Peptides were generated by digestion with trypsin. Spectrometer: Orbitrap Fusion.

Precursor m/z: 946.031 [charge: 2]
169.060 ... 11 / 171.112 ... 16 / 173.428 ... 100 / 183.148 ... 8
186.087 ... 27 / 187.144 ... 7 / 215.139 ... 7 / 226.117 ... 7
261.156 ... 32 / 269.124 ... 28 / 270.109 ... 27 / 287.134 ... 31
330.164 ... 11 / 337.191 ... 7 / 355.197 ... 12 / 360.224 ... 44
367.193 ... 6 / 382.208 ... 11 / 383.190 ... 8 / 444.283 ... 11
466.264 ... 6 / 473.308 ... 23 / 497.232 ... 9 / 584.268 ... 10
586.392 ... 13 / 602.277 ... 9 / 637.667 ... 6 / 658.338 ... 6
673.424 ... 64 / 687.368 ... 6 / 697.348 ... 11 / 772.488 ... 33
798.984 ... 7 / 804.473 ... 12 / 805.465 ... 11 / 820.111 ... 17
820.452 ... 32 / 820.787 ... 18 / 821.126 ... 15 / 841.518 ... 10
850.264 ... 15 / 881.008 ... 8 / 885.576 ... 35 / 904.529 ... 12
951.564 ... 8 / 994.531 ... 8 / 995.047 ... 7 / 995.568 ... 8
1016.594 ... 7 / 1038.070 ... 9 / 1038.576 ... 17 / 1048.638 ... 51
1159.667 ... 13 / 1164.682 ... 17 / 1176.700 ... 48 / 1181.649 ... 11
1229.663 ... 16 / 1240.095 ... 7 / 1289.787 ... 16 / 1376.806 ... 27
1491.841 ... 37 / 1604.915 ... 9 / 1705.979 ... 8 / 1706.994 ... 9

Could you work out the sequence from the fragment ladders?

The precursor's neutral mass is 1890.047 Da, given m/z 946.031 and charge 2+.

From a start of water plus a proton (19.018), the y ions read from the C-terminal end:
y2 261.156: +242.138 = a mass that would fit E + L/I, or K + N
y3 360.224: +99.068 = V
y4 473.308: +113.084 = L/I
y5 586.392: +113.084 = L/I
y6 673.424: +87.032 = S
y7 772.488: +99.064 = V
y8 885.576: +113.088 = L/I
y9 1048.638: +163.062 = Y
y10 1176.700: +128.062 = Q
y11 1289.787: +113.087 = L/I
y12 1376.806: +87.019 = S
y13 1491.841: +115.035 = D
y14 1604.915: +113.074 = L/I
y15 1705.979: +101.064 = T
Final y -> MH+: 185.08 = a mass that would fit A + N, or G + Q

With a proton (1.007) as the starting point, the b ladder from the N-terminus reads:
b2 186.087: +185.080 = a mass that would fit A + N, or G + Q
b3 287.134: +101.047 = T
b ion 602.277: +315.143 = unidentified residues

Reading, N- to C-terminus: [185.080]TLDSLQYLVSLLV[242.138] (unresolved stretches are given as masses). Read L as L or I.

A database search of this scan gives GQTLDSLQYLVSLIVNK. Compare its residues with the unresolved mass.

Gap 185.080 -> GQ (185.080)
Gap 242.138 -> NK (242.138)
The peptide's calculated mass is 1890.046 Da.

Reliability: high
Fragment ions: 169.060 -> b2-17; 186.087 -> b2; 187.144 -> int. TL-28; 215.139 -> int. TL; 261.156 -> y2; 269.124 -> b3-18; 270.109 -> b3-17; 287.134 -> b3; 330.164 -> int. TLD; 360.224 -> y3; 382.208 -> b4-18; 383.190 -> b4-17; 473.308 -> y4; 497.232 -> b5-18; 584.268 -> b6-18; 586.392 -> y5; 602.277 -> b6; 673.424 -> y6; 697.348 -> b7-18; 772.488 -> y7; 885.576 -> y8; 1048.638 -> y9; 1159.667 -> y10-17; 1176.700 -> y10; 1289.787 -> y11; 1376.806 -> y12; 1491.841 -> y13; 1604.915 -> y14; 1705.979 -> y15; 1706.994 -> y15 iso1